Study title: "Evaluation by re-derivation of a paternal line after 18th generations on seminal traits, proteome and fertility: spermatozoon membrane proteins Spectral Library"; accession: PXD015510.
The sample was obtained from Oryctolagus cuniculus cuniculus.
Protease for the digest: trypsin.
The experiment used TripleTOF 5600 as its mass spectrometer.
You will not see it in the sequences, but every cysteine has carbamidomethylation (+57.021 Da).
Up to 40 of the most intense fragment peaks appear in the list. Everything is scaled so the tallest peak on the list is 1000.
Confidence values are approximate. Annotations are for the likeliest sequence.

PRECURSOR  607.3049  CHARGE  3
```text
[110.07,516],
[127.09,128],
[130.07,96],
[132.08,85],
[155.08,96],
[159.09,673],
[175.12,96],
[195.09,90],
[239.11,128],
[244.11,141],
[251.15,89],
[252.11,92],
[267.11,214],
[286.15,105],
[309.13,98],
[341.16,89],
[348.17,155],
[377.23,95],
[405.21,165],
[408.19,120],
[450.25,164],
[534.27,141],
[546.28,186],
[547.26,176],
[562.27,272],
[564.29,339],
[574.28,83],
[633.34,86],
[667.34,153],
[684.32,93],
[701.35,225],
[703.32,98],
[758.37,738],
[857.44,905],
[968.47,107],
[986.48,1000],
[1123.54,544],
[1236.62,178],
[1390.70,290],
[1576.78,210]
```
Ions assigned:
175.12 y1 +R
450.25 y3 +FQ
564.29 y4 +N
701.35 y5 +H
758.37 y6 +G
857.44 y7 +V
986.48 y8 +E
1123.54 y9 +H
562.27 y9^2
1236.62 y10 +L
667.34 y11^2 +P
1390.70 y12 +G
1576.78 y13 +W
286.15 y2-NH3
546.28 y4-H2O
547.26 y4-NH3
684.32 y5-NH3
968.47 y8-H2O
127.09 internal GP-CO
155.08 internal GP
195.09 internal GH
239.11 internal HE-CO
251.15 internal LH
252.11 internal HN
267.11 internal HE
309.13 internal GHN
341.16 internal WGP
633.34 internal PLHEVG
110.07 H immonium
159.09 W immonium
Suggested sequence: SGVWGPLHEVGHNFQR (confident, 99%)
PTMs: none | Calculated mass: 1818.8914 Da | Bond coverage: 12 of 15 | From protein: Peptidase M60 domain-containing protein (A0A5F9CVN8) | Residues: 56-71 | Protein's organism: Oryctolagus cuniculus | Observed mass: 1818.893 Da | Order not fixed by the main ion series: S1-V3, F14-Q15